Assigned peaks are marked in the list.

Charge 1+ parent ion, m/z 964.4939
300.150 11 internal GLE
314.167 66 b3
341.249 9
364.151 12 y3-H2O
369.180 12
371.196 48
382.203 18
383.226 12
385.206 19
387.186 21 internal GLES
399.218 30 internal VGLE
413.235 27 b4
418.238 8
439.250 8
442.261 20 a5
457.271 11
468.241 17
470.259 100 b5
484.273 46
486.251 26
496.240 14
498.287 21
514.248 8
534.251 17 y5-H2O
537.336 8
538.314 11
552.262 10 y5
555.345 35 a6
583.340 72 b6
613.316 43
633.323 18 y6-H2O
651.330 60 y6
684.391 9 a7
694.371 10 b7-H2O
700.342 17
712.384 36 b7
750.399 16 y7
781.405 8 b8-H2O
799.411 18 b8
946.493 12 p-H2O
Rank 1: DVVVGLESF
Confidence: very strong
Other possibilities: -
Modifications: none
Formula: C44H69N9O15
Calculated monoisotopic mass: 963.4913 Da
Error: -4.9 ppm
Explained intensity: 63%
Protein: Elongator complex protein 4 (ELP4, Q96EB1)
Location: 322-330
Protein's organism: Homo sapiens
Order not shown by the fragments: D1-V2

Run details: The sample is from Homo sapiens. Pleural effusion cells lysed; HLA class I complexes immunoprecipitated with W6/32 on Protein A resin, eluted with 10% acetic acid, filtered through a 5 kDa cutoff; Evosep One Whisper 20 SPD, timsTOF Pro 2 DDA with iRT peptides. Recorded for this sample: material: pleural effusion cells; clinical group: epithelioid malignant pleural mesothelioma; extract: HLA class I peptides (W6/32 immunoprecipitation). A protease was not used on the sample before the peptides were measured. Instrument used: Bruker Daltonics timsTOF series.